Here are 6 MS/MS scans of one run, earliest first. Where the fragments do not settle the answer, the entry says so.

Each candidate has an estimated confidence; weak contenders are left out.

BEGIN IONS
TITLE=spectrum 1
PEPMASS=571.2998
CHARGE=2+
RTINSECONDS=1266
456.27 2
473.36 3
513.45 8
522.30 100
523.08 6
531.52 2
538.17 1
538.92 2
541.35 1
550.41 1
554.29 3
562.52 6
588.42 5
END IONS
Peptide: (tmt)-RSDS(ph)LVR
Match probability: 90%
Fragment assignments: 473.36 -> b2, 522.30 -> parent-H3PO4++, 554.29 -> y4, 562.52 -> parent-H2O++, 588.42 -> b3

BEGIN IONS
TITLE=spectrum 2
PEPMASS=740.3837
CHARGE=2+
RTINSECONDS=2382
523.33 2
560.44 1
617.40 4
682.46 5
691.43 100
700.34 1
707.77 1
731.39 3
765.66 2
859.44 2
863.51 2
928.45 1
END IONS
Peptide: (tmt)-SHS(ph)LEGPSK(tmt)
Match probability: 65%
Alternative assignments: (tmt)-S(ph)HSLEGPSK(tmt), probability 30%
Fragment assignments for the first candidate: 523.33 -> b3-H3PO4, 560.44 -> y3, 617.40 -> y4, 691.43 -> parent-H3PO4++, 731.39 -> parent-H2O++, 863.51 -> b5, 928.45 -> y7-H3PO4

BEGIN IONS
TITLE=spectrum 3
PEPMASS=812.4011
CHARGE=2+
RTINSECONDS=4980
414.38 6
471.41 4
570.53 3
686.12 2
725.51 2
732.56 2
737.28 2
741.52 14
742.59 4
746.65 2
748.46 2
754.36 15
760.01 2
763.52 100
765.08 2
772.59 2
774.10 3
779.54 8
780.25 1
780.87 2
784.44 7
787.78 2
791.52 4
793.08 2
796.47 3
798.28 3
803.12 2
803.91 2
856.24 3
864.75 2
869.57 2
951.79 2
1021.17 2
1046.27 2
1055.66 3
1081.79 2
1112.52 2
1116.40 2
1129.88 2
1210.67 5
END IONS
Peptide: (tmt)-ATS(ph)VGDQLEAPAR
Match probability: 80%
Alternative assignments: (tmt)-AT(ph)SVGDQLEAPAR, probability 20%
Fragment assignments for the first candidate: 414.38 -> y4, 471.41 -> b3-H3PO4, 570.53 -> b4-H3PO4, 725.51 -> b5, 763.52 -> parent-H3PO4++, 784.44 -> y7, 1055.66 -> y10, 1210.67 -> b9

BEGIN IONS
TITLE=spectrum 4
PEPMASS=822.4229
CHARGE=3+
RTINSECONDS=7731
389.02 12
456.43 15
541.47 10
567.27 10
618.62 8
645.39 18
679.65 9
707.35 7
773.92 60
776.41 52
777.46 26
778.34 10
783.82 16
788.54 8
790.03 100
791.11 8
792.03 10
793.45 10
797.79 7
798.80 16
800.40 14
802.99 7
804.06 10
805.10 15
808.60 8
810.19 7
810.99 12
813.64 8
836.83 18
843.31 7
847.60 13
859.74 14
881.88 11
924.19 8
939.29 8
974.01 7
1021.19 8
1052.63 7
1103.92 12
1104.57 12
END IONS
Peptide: (tmt)-IIPQEELNS(ph)PTSAPSSEK(tmt)
Match probability: 80%
Alternative assignments: (tmt)-IIPQEELNSPTS(ph)APSSEK(tmt), probability 5%
Fragment assignments for the first candidate: 389.02 -> y5++, 456.43 -> b2, 567.27 -> y9++, 618.62 -> b9-H3PO4++, 679.65 -> y4, 776.41 -> y5, 777.46 -> y5 iso1, 790.03 -> parent-H3PO4+++, 810.19 -> b12++, 847.60 -> y6, 1052.63 -> b7

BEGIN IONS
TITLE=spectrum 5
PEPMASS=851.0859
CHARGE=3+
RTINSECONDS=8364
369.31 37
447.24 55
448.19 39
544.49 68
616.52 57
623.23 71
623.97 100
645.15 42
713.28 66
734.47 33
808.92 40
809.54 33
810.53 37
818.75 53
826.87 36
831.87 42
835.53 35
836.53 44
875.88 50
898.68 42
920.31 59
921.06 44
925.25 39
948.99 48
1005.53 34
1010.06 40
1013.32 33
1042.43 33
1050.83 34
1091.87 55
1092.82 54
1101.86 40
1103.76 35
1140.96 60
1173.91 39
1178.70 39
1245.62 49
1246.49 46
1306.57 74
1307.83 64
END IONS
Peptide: (tmt)-QEPEPGPNVEPSFT(ph)PPAVPPR
Match probability: 80%
Alternative assignments: (tmt)-QEPEPGPNVEPS(ph)FTPPAVPPR, probability 5%
Fragment assignments for the first candidate: 369.31 -> y3, 623.23 -> y11++, 713.28 -> b4, 810.53 -> b5 or b13-H2O++, 818.75 -> parent-H3PO4+++, 920.31 -> y17++, 1042.43 -> b17++, 1091.87 -> b18++ or b19-H3PO4++, 1140.96 -> b19++, 1245.62 -> y11, 1246.49 -> y11 iso1, 1306.57 -> b10

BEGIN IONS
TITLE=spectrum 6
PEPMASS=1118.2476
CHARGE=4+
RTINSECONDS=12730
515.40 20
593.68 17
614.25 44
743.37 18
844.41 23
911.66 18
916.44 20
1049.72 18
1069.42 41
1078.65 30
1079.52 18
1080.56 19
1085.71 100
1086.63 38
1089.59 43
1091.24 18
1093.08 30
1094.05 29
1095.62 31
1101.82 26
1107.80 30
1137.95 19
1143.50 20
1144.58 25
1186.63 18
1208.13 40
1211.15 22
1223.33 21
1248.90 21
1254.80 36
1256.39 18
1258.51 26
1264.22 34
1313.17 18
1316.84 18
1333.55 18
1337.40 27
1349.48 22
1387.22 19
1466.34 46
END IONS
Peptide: (tmt)-DVAGASWGNVS(ph)GEEEEEEDGPAVLVEQLTDSAM(ox)EPTGPSR
Match probability: 45%
Alternative assignments: (tmt)-DVAGASWGNVSGEEEEEEDGPAVLVEQLTDS(ph)AM(ox)EPTGPSR, probability 25%; (tmt)-DVAGAS(ph)WGNVSGEEEEEEDGPAVLVEQLTDSAM(ox)EPTGPSR, probability 10%; (tmt)-DVAGASWGNVSGEEEEEEDGPAVLVEQLT(ph)DSAM(ox)EPTGPSR, probability 10%
Fragment assignments for the first candidate: 515.40 -> b3, 614.25 -> y6, 743.37 -> y7, 916.44 -> b7, 1069.42 -> b9-H2O, 1085.71 -> y21++, 1143.50 -> y22++, 1186.63 -> b10, 1208.13 -> y23++, 1337.40 -> y25++, 1466.34 -> y27++

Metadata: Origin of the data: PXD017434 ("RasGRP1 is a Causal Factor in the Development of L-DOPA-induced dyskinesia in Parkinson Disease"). Sample organism: Mus musculus. The sample: material: striatum; treatment: L-DOPA; extract: phosphopeptide enrichment (Fe-NTA). Proteins were proteolysed with trypsin. Instrument used: Orbitrap Fusion. Fragmentation used: CID. The fragment scans are low resolution (about ±0.5 m/z).